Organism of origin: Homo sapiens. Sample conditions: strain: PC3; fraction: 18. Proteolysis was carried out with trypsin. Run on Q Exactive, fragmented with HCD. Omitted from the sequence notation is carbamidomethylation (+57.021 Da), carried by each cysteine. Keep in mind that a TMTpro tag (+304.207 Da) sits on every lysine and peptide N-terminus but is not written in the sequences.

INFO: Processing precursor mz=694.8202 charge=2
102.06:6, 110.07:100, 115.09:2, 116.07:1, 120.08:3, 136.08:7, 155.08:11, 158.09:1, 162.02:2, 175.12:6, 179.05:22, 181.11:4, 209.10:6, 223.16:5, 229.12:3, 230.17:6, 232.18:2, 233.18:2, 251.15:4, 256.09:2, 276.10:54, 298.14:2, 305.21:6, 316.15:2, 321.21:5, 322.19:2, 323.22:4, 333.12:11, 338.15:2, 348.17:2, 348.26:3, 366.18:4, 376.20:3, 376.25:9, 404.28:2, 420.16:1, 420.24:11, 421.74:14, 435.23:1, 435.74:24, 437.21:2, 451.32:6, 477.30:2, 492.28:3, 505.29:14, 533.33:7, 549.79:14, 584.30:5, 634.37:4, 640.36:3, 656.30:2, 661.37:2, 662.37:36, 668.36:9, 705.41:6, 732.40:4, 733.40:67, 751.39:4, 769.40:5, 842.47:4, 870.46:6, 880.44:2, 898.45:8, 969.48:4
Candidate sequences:
* AEYTEASGPC: 0.99
Modified residues: only the fixed ones; Intensity explained: 30%; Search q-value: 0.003; Protein: 2-aminoethanethiol dioxygenase (ADO, Q96SZ5); Position in protein: 174-183; Taxon: Homo sapiens; Precursor neutral mass: 1387.626 Da; Specificity: one end was not made by the enzyme
Fragment annotation: 179.05 (y1); 276.10 (y2); 333.12 (y3); 420.16 (y4); 376.25 (b1); 505.29 (b2); 668.36 (b3); 769.40 (b4); 898.45 (b5); 969.48 (b6); 751.39 (b4-H2O); 880.44 (b5-H2O); 348.26 (a1); 477.30 (a2); 640.36 (a3); 102.06 (imm(E)); 136.08 (imm(Y)); 305.21 (cleaved tag)